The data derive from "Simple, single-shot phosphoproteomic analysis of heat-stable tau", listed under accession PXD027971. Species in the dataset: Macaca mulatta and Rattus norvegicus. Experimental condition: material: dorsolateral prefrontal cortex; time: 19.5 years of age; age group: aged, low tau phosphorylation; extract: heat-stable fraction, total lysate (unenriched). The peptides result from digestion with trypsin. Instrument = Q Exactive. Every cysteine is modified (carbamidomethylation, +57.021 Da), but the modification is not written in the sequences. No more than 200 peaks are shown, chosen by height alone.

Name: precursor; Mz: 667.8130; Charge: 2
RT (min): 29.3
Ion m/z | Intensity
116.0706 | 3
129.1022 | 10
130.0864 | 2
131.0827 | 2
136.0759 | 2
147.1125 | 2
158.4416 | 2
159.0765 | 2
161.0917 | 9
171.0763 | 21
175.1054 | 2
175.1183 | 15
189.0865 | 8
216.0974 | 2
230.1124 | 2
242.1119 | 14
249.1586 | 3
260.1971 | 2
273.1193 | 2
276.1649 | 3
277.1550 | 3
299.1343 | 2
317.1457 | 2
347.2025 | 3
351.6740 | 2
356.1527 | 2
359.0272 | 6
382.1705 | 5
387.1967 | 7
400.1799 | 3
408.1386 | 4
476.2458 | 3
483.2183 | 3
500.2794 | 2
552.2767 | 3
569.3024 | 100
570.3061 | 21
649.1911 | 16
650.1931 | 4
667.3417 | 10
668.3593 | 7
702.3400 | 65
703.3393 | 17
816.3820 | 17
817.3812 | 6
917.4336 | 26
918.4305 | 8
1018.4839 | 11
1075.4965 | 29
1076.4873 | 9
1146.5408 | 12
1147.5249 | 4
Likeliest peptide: TSAGTTNPEEATR - confident, 99%
Monoisotopic mass: 1333.6110 Da; Precursor error: +0.3 ppm; Intensity explained: 55%; Backbone bonds with an ion: 10 of 12; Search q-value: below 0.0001; Measured neutral mass: 1333.611 Da
Annotated peaks: 175.1183 [y1], 276.1649 [y2], 347.2025 [y3], 476.2458 [y4], 702.3400 [y6], 351.6740 [y6++], 816.3820 [y7], 917.4336 [y8], 1018.4839 [y9], 1075.4965 [y10], 1146.5408 [y11], 189.0865 [b2], 317.1457 [b4], 171.0763 [b2-H2O], 242.1119 [b3-H2O], 299.1343 [b4-H2O], 400.1799 [b5-H2O], 161.0917 [a2], 131.0827 [int SA-CO], 159.0765 [int SA], 216.0974 [int TN], 230.1124 [int AGT], 703.3393 [y6 M+1], 817.3812 [y7 M+1], 918.4305 [y8 M+1]